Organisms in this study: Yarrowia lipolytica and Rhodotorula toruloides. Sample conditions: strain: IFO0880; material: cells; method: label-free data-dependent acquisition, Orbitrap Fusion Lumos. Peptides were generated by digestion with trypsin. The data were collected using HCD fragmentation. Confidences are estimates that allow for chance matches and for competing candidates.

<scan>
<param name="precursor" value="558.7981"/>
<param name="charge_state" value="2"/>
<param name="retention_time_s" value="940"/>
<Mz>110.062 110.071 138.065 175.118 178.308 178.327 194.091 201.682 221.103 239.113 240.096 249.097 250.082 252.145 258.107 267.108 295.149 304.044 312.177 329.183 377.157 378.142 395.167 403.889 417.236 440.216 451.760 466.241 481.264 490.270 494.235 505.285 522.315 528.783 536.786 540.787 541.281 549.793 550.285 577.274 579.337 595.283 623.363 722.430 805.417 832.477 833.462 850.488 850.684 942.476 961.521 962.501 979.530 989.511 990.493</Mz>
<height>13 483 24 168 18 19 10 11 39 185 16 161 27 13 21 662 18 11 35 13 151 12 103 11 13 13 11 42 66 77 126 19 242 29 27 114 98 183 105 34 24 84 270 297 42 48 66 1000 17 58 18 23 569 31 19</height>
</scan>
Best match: HEQVTPIHR (prob. 0.99)
Molecular formula: C48H77N17O14
Share of listed intensity explained: 90%
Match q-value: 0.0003
Neutral mass: 1115.582 Da
Residues whose order the peaks leave open: P6-I7
Peak labels:
mz,ion
110.071,imm H
175.118,y1
239.113,a2
240.096,EQ-H2O internal
249.097,b2-H2O
258.107,EQ internal
267.108,b2
295.149,y2-NH3
312.177,y2
329.183,QVT internal
377.157,b3-H2O
378.142,b3-NH3
395.167,b3
417.236,y7-NH3(2+)
466.241,a4
481.264,y8-H2O(2+)
490.270,y8(2+)
494.235,b4
505.285,y4-NH3
522.315,y4
549.793,precursor-H2O(2+)
550.285,precursor-NH3(2+)
577.274,b5-H2O
595.283,b5
623.363,y5
722.430,y6
805.417,b7
832.477,y7-H2O
833.462,y7-NH3
850.488,y7
942.476,b8
961.521,y8-H2O
962.501,y8-NH3
979.530,y8